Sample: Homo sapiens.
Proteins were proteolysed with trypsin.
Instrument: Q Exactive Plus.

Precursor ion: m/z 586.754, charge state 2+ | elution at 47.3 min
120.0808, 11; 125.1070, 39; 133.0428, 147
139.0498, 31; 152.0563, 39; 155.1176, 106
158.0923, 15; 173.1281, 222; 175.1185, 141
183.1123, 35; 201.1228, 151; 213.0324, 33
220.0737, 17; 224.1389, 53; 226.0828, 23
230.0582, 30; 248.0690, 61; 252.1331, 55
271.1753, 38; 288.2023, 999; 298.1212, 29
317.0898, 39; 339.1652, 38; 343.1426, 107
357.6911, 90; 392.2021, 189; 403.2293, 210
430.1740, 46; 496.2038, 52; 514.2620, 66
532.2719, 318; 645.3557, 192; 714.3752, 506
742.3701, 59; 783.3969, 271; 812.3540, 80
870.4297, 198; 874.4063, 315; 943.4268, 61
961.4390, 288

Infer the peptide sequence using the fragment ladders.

The precursor sits at m/z 586.754 with charge 2+, so the neutral mass is 1171.493 Da.

y series read C-terminus first; origin at water plus a proton (19.018):
y1 175.1185: +156.1007 = R
y2 288.2023: +113.0838 = L/I
y3 403.2293: +115.0270 = D
y4 532.2719: +129.0426 = E
y5 645.3557: +113.0838 = L/I
y6 812.3540: +166.9983 = S(+79.97)
Remaining mass between the last y ion and MH+: 360.15 = an unresolved gap

The steps fix [360.15]S(ph)LEDLR, where a mass stands for residues that they leave open. Mass does not tell L from I, so L stands for either.

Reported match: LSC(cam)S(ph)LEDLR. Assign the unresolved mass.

LSC(cam) weighs 360.147, for the gap of 360.15.
Calculated mass 1171.494 Da; observed 1171.493 Da.

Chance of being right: 99%
Assignments: imm. C(cam) at 133.0428, y1-NH3 at 158.0923, a2 at 173.1281, y1 at 175.1185, b2-H2O at 183.1123, b2 at 201.1228, internal SC(cam)-CO at 220.0737, internal SC(cam)-H2O at 230.0582, internal SC(cam) at 248.0690, y2-NH3 at 271.1753, y2 at 288.2023, b3-H2O at 343.1426, y6-H3PO4^2+ at 357.6911, y3 at 403.2293, b4-H3PO4 at 430.1740, y4-H2O at 514.2620, y4 at 532.2719, y5 at 645.3557, y6-H3PO4 at 714.3752, y6 at 812.3540, y7-H3PO4 at 874.4063, y8-H3PO4 at 961.4390